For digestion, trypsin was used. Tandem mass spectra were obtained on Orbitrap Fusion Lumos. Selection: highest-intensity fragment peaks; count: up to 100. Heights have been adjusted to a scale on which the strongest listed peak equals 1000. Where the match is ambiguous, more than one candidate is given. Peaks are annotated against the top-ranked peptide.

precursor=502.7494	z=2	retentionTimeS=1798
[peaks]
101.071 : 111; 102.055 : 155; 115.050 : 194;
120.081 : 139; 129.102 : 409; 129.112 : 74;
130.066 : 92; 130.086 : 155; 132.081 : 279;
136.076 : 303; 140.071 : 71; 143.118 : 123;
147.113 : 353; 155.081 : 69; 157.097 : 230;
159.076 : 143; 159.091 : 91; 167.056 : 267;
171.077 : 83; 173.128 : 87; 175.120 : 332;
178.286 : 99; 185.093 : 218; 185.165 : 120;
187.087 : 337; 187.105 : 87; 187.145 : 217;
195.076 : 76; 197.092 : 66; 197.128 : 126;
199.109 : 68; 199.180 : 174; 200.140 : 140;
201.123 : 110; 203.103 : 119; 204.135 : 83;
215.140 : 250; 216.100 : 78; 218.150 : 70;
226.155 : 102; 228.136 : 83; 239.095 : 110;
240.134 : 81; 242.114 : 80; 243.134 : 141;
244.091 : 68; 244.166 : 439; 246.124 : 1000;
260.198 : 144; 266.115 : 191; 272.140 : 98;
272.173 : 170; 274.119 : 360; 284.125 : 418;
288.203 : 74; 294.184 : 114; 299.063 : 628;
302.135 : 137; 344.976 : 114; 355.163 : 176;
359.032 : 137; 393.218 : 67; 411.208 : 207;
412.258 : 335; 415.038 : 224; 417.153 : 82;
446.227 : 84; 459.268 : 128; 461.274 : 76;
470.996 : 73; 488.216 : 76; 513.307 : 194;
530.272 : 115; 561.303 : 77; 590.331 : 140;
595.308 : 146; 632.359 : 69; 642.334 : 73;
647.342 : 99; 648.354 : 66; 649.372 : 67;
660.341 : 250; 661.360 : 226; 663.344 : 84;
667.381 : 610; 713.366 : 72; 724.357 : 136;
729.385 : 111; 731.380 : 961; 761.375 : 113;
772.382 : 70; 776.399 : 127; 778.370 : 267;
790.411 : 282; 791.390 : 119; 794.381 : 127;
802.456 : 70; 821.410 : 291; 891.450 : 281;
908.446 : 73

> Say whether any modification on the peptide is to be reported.
Yep: oxidation on M4.

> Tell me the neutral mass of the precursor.
Result 1003.484 Da; calc: (m/z − 1.00728) × 2.

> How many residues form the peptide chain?
It has 9 residues.

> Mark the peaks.
m/z 246.124: a2
m/z 731.380: y7
m/z 667.381: y7-CH4SO
m/z 244.166: y2
m/z 129.102: y1-H2O
m/z 274.119: b2
m/z 147.113: y1
m/z 412.258: y4
m/z 660.341: y6
m/z 513.307: y5
m/z 130.086: y1-NH3
m/z 794.381: b8-CH4SO
m/z 226.155: y2-H2O
m/z 159.091: immonium W
m/z 642.334: y6-H2O
m/z 713.366: y7-H2O

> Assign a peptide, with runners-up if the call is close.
{"SWAM(ox)TPAPK": 0.99}

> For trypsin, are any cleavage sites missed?
No, none.

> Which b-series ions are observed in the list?
b2.

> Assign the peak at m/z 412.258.
That's y4 at m/z 412.258, in other words the last 4 residues (PAPK), charge 1+.

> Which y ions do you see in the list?
y1, y2, y4, y5, y6 and y7.